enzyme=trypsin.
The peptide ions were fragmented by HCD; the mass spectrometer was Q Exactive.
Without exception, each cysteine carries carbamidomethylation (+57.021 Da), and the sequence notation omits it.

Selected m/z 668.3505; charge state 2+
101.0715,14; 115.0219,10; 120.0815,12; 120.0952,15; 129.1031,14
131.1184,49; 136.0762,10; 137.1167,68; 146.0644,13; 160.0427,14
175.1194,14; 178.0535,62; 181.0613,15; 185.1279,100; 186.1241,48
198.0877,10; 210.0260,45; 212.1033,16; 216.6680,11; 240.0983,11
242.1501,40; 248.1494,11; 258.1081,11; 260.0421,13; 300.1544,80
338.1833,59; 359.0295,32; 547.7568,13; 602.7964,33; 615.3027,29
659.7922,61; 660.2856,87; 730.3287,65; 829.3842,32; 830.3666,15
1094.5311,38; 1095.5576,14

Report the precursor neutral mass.
By the relation M = (m/z − 1.00728) × 2, M is 1334.686 Da.

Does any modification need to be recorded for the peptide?
Yes, the following: a heavy SILAC label on K4 and a heavy SILAC label on R11.

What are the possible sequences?
IQEK[Label:13C(6)15N(2)]VDSIDDR[Label:13C(6)15N(4)] (confidence 0.99)

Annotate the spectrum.
101.07 immonium Q, 185.13 y1, 242.15 b2, 300.15 y2, 602.80 y10-H2O++, 615.30 y5, 730.33 y6, 829.38 y7, 1094.53 y9

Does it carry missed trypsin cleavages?
Count: 0.